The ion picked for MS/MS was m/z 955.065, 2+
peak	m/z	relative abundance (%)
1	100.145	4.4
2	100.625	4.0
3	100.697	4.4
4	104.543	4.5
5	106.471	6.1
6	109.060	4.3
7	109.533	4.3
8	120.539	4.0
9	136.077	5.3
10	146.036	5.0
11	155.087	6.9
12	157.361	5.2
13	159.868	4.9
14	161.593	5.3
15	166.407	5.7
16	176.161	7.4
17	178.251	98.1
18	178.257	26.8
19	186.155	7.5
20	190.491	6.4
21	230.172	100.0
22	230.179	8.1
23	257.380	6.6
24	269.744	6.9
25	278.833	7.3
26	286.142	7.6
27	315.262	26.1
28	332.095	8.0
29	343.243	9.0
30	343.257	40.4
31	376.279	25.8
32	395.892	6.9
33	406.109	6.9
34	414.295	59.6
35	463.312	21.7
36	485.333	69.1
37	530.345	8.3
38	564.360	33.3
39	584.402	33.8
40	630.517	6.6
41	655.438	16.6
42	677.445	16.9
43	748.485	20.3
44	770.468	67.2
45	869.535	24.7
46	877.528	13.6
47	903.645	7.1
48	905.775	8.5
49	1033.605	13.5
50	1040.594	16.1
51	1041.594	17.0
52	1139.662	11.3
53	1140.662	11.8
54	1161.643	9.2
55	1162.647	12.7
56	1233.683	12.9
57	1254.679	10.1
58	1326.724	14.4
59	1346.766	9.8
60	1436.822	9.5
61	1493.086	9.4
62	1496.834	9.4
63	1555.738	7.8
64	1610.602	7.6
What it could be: {"[+229.1629]-LAAVADVYEALTSK[+229.1629]": "firm"}
Mods: a TMT 6/10/11-plex tag on the N-terminus and a TMT 6/10/11-plex tag on K14 | Share of listed intensity explained: 63% | Bond coverage: 13 of 13 | From protein: Metal dependent phosphohydrolase (Dhaf_3336, B8G2K4) | Organism: Desulfitobacterium hafniense | Neutral mass: 1908.115 Da | Order taken from the database: none
Peak assignments:
  230.17 whole tag
  485.33 b3
  770.47 b6
  414.30 b2
  343.26 b1
  584.40 b4
  564.36 y3
  315.26 a1
  376.28 y1
  869.54 b7
  463.31 y2
  748.49 y5
  1041.59 y7 13C
  677.45 y4
  655.44 b5
  1040.59 y7
  877.53 y6
  1162.65 b9 13C
  1140.66 y8 13C
  1139.66 y8
  1254.68 y9
  1161.64 b9
  286.14 int(VAD)
  136.08 imm. Y

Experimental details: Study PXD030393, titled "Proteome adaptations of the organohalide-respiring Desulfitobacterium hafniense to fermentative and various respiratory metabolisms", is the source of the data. The biological source of the sample is Desulfitobacterium hafniense DCB-2. Protease: trypsin. Instrument: Orbitrap Fusion Lumos; fragmentation: HCD.